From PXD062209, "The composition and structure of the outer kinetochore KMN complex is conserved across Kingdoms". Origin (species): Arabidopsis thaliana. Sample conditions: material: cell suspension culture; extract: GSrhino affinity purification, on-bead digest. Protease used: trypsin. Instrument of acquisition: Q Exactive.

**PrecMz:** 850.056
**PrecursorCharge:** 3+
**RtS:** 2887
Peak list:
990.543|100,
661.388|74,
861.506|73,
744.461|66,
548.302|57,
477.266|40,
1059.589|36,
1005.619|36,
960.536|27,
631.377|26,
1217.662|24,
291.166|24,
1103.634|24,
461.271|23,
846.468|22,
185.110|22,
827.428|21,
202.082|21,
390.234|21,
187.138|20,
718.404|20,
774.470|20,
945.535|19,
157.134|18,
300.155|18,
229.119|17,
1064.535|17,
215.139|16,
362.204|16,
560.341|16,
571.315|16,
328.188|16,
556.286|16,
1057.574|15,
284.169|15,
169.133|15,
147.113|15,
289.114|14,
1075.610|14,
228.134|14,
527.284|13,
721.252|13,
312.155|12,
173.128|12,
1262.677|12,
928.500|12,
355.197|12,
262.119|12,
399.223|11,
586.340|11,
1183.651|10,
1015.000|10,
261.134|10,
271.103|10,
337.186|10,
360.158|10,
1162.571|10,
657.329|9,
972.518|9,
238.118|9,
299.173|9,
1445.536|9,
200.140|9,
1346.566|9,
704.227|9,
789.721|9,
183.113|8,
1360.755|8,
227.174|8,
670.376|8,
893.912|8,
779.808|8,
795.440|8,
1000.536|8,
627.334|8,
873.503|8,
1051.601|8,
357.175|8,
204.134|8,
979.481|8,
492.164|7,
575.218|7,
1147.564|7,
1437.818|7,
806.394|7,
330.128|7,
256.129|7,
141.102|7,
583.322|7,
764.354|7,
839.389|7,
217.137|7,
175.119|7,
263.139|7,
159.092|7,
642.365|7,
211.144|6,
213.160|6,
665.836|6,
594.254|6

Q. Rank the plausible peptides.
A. SNSMDGEMSSASFNIESILASVSGK
Est. probability: 99%

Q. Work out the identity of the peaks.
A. 147.113 [y1 +K], 204.134 [y2 +G], 291.166 [y3 +S], 390.234 [y4 +V], 477.266 [y5 +S], 548.302 [y6 +A], 661.388 [y7 +L], 774.470 [y8 +I], 861.506 [y9 +S], 990.543 [y10 +E], 1103.634 [y11 +I], 1217.662 [y12 +N], 202.082 [b2 +SN], 289.114 [b3 +S], 721.252 [b7], 1445.536 [b14], 271.103 [b3-H2O], 704.227 [b7-NH3], 357.175 [internal NIE]
Likely also present: DIVAQIVSASIAGDIVK [z=2] - 229.119 [b2], 328.188 [b3], 399.223 [b4], 527.284 [b5], 873.503 [y9], 960.536 [y10]